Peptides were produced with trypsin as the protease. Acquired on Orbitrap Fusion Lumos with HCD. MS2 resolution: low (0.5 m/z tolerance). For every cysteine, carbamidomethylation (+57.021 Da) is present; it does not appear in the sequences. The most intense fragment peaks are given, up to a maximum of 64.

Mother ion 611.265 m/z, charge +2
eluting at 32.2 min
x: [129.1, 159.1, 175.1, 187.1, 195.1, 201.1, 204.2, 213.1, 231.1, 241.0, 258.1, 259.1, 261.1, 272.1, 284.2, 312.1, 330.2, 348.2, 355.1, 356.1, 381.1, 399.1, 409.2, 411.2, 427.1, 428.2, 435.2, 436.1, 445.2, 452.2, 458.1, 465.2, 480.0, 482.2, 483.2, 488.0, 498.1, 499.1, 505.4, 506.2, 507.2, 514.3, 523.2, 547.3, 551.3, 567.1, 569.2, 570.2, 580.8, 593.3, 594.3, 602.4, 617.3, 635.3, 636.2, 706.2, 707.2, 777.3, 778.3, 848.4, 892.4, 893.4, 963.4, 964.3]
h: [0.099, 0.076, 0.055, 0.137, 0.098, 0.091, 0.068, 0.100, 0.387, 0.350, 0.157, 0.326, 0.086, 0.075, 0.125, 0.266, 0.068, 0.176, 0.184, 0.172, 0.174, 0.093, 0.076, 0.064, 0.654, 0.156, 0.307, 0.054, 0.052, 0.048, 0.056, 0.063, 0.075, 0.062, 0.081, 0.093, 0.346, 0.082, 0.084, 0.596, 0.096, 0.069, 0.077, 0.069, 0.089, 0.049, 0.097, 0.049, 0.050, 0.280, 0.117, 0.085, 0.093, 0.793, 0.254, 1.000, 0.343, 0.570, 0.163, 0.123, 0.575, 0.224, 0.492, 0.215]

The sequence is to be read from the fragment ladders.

Precursor: m/z 611.265; charge: 2+; neutral mass: 1220.515 Da.

y ladder (C-terminus first), start = water + proton (19.018):
y2 204.2: +185.2 = a gap consistent with A + N, or G + K/Q
y3 261.1: +56.9 = G
y4 348.2: +87.1 = S
y5 435.2: +87.0 = S
y6 506.2: +71.0 = A
y7 635.3: +129.1 = E
y8 706.2: +70.9 = A
y9 777.3: +71.1 = A
y10 892.4: +115.1 = D
y11 963.4: +71.0 = A
What is left from the last y ion to MH+: 258.1 = possibly E + E

b series, read from the N-terminus, starting from a proton (1.007):
b2 259.1: +258.1 = possibly E + E
b? 445.2: +186.1 = a gap consistent with W, or A + D, or E + G, or S + V

What the steps support is <258.1>ADAAEASSG<185.2>; they leave the rest open.

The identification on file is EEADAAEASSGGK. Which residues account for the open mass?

The gap of 258.1 is EE, calculated 258.085.
The gap of 185.2 is GK, calculated 185.116.
Calculated mass 1220.516 Da; observed 1220.515 Da.

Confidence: firm
Peak labels:
m/z 129.1: y1-18
m/z 187.1: y2-17
m/z 204.2: y2
m/z 231.1: a2
m/z 241.0: b2-18
m/z 259.1: b2
m/z 261.1: y3
m/z 312.1: b3-18
m/z 348.2: y4
m/z 427.1: b4-18
m/z 428.2: b4-18+i
m/z 435.2: y5
m/z 436.1: y5+i
m/z 445.2: b4
m/z 482.2: y11(2+)
m/z 498.1: b5-18
m/z 499.1: b5-18+i
m/z 506.2: y6
m/z 507.2: y6+i
m/z 569.2: b6-18
m/z 570.2: b6-18+i
m/z 602.4: prec-18(2+)
m/z 617.3: y7-18
m/z 635.3: y7
m/z 636.2: y7+i
m/z 706.2: y8
m/z 707.2: y8+i
m/z 777.3: y9
m/z 778.3: y9+i
m/z 892.4: y10
m/z 893.4: y10+i
m/z 963.4: y11
m/z 964.3: y11+i